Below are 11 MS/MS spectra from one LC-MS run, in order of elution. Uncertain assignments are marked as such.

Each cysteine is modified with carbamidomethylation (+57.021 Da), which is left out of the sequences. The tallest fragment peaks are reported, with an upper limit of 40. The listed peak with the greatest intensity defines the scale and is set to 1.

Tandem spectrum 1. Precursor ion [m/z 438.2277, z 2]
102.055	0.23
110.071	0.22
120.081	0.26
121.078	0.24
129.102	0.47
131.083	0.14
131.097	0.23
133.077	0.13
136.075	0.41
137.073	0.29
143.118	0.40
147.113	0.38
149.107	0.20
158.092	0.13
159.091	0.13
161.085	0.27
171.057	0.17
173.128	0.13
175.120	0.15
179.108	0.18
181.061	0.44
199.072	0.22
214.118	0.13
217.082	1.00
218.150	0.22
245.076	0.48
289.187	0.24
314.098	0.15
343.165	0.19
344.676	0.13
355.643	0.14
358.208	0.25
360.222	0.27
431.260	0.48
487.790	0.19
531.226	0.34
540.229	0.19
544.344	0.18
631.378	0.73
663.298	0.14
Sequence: DESLAAAAK
Estimated confidence: 99%
Lower-ranked matches: none close
Theoretical neutral mass: 874.4396 Da; Source protein: glutamate synthase (ferredoxin) (LOC112286024, A0A7I4EPB0); Taxon: Physcomitrium patens; Order not fixed by the main ion series: D1-E2
Labelled peaks: 147.11 y1; 218.15 y2; 289.19 y3; 360.22 y4; 431.26 y5; 544.34 y6; 631.38 y7; 245.08 b2; 129.10 y1-H2O; 314.10 b3-H2O; 217.08 a2; 214.12 internal-AAA; 102.06 E immonium

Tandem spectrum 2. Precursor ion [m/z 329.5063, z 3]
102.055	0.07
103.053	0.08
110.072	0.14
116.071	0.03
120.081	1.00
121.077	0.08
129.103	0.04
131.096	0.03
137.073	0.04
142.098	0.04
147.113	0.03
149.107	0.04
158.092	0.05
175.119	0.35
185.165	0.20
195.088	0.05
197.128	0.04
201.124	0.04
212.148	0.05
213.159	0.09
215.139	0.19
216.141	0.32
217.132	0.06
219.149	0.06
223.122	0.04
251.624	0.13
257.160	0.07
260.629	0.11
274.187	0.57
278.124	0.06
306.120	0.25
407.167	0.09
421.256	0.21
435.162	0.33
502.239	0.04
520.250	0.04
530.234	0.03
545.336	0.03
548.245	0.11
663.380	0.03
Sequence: EGHELFVR
Estimated confidence: 99%
Lower-ranked matches: none close
Theoretical neutral mass: 985.4981 Da; Source protein: Photosystem II CP47 reaction center protein (psbB, Q6YXM8); Taxon: Physcomitrium patens; Order not fixed by the main ion series: E1-H3, E4-L5
Labelled peaks: 175.12 y1; 274.19 y2; 421.26 y3; 663.38 y5; 158.09 y1-NH3; 257.16 y2-NH3; 306.12 b3-H2O; 435.16 b4-H2O; 548.25 b5-H2O; 102.06 a1; 195.09 internal-GH; 110.07 H immonium; 120.08 F immonium

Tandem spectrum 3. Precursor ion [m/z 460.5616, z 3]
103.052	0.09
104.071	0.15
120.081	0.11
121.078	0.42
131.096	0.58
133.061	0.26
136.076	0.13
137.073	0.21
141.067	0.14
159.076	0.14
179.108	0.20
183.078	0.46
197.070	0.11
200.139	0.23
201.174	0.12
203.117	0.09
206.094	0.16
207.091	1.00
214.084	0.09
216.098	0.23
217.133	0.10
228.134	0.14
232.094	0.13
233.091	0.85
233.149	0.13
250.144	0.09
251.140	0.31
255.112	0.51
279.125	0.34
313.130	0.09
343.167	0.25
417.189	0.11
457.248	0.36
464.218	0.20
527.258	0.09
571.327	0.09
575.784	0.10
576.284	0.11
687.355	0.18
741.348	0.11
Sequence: TGAPGEYRPEFR
Estimated confidence: 90%
Lower-ranked matches: none close
Theoretical neutral mass: 1378.6630 Da; Source protein: Plectin/eS10 N-terminal domain-containing protein (LOC112287691, A9SDE8); Taxon: Physcomitrium patens; Order not fixed by the main ion series: T1-G2, G5-R12
Labelled peaks: 527.26 y8²⁺; 575.78 y9²⁺; 159.08 b2; 687.36 y5-NH3; 141.07 b2-H2O; 120.08 F immonium; 136.08 Y immonium; 576.28 y9²⁺ M+1

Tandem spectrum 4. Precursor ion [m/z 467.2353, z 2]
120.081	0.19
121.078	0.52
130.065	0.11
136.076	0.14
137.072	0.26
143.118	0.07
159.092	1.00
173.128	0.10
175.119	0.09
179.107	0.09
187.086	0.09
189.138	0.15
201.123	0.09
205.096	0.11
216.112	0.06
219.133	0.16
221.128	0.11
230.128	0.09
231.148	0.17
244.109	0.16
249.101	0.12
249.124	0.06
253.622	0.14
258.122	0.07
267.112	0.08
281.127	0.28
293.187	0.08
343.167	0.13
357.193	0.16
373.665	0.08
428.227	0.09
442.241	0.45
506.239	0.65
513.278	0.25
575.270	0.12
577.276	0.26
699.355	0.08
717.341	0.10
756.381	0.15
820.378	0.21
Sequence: LGWAPSM(ox)R
Estimated confidence: 98%
Lower-ranked matches: none close
Theoretical neutral mass: 932.4538 Da; Order not fixed by the main ion series: G2-W3, P5-M7
Labelled peaks: 175.12 y1; 506.24 y4; 253.62 y4²⁺; 577.28 y5; 820.38 y7; 357.19 b3; 428.23 b4; 442.24 y4-CH4SO; 513.28 y5-CH4SO; 699.36 y6-CH4SO; 373.67 y6-NH3²⁺; 756.38 y7-CH4SO; 143.12 a2; 159.09 W immonium

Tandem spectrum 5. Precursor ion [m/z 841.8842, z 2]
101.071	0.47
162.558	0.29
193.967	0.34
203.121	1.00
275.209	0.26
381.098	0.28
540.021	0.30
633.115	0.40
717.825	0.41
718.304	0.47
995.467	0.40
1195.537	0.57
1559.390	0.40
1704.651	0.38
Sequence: MVQEAEEFAEEDKK
Estimated confidence: 60%
Lower-ranked matches: none close
Labelled peaks: 275.21 y2; 995.47 y8; 1195.54 y10; 717.83 y12-H2O²⁺; 718.30 y12-NH3²⁺; 203.12 a2; 101.07 Q immonium

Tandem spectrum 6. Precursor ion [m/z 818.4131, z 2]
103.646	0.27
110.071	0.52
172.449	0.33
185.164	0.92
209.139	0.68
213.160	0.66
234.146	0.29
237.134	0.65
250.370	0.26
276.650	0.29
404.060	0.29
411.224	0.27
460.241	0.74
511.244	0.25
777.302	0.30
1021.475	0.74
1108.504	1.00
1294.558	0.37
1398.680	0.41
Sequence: VLESVSPEYTAPESK
Estimated confidence: 90%
Lower-ranked matches: none close
Theoretical neutral mass: 1634.8039 Da; Source protein: Uncharacterized protein (LOC112275526, A0A7I4CH93); Taxon: Physcomitrium patens; Order not fixed by the main ion series: V1-L2, E3-V5, P7-A11, P12-E13, S14-K15
Labelled peaks: 234.15 y2; 460.24 y4; 1021.48 y9; 511.24 y9²⁺; 1108.50 y10; 213.16 b2; 411.22 b4-H2O; 185.16 a2

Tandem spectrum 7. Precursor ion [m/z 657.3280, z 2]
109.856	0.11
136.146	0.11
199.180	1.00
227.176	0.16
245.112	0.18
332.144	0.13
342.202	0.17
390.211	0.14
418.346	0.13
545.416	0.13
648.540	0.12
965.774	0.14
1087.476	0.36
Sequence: LIDGPNANEWGK
Estimated confidence: 90%
Lower-ranked matches: none close
Theoretical neutral mass: 1312.6412 Da; Order not fixed by the main ion series: G4-E9, W10-K12
Labelled peaks: 390.21 y3; 1087.48 y10; 227.18 b2; 342.20 b3; 199.18 a2

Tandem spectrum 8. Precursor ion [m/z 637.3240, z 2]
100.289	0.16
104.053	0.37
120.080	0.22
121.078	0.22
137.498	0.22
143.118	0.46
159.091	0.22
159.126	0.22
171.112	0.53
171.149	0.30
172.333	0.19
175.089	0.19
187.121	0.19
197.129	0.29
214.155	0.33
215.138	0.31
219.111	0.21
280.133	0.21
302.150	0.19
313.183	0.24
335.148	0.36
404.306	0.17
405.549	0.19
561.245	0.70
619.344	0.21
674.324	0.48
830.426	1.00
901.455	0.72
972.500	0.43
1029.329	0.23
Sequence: AVMAAGVIPECR
Estimated confidence: 99%
Lower-ranked matches: none close
Theoretical neutral mass: 1272.6319 Da; Order not fixed by the main ion series: A1-V2, G6-V7, P9-E10, C11-R12
Labelled peaks: 335.15 y2; 561.25 y4; 674.32 y5; 830.43 y7; 901.46 y8; 972.50 y9; 171.11 b2; 302.15 b3; 143.12 a2; 104.05 M immonium

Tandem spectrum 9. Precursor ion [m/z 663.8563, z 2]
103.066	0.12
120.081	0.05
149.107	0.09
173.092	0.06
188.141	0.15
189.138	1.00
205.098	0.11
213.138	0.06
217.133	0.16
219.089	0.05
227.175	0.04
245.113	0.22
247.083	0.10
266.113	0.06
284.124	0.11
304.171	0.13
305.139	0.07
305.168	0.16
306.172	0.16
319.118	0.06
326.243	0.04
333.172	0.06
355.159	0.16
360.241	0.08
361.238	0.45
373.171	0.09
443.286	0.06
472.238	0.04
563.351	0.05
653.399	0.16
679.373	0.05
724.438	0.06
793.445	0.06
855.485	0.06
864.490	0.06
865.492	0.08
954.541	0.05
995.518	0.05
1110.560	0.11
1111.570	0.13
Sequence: (ac)-GTTAVMAPPALQK
Estimated confidence: 90%
Lower-ranked matches: none close
Theoretical neutral mass: 1325.7013 Da; Source protein: Glucose-6-phosphate 1-dehydrogenase (LOC112276726, A0A2K1IG21); Taxon: Physcomitrium patens; Order not fixed by the main ion series: G1-A4, P8-K13
Labelled peaks: 653.40 y6; 724.44 y7; 855.49 y8; 954.54 y9; 373.17 b4; 472.24 b5; 284.12 b3-H2O; 355.16 b4-H2O; 173.09 a2

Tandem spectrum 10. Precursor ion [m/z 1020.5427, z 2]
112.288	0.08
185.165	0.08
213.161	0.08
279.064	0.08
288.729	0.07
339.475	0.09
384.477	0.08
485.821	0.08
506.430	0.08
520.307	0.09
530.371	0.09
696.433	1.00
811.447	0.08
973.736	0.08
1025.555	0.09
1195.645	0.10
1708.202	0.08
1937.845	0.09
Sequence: IVAGTAANM(ox)GIDVDPPLLEK
Estimated confidence: 90%
Lower-ranked matches: none close
Theoretical neutral mass: 2039.0609 Da; Order not fixed by the main ion series: I1-V2, A3-M9, G10-I11, D12-V13, P15-K20
Labelled peaks: 696.43 y6; 811.45 y7; 1025.56 y9; 1195.65 y11; 213.16 b2; 185.17 a2

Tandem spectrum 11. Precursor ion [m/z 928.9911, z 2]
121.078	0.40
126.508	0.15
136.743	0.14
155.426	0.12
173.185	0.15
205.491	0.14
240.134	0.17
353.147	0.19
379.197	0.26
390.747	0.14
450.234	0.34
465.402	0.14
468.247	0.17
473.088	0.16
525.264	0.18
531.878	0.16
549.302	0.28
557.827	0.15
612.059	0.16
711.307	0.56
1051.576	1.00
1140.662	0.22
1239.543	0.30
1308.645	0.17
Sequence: (pyro)-QVPAAVEGAPPSPVEGQIK
Estimated confidence: 60%
Lower-ranked matches: none close
Labelled peaks: 1051.58 y10; 379.20 b4; 450.23 b5; 549.30 b6; 240.13 internal-PAA; 468.25 internal-PAAVE; 525.26 internal-PAAVEG

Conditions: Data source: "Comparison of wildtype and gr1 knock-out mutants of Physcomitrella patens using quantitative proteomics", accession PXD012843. This one is from Physcomitrium patens. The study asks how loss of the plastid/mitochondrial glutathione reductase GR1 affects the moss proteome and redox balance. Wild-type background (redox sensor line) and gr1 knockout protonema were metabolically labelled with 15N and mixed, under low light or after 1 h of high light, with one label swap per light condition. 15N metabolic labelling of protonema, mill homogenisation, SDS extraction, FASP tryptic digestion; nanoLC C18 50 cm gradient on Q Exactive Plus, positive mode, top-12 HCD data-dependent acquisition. Digestion protease: trypsin. Fragmentation = HCD.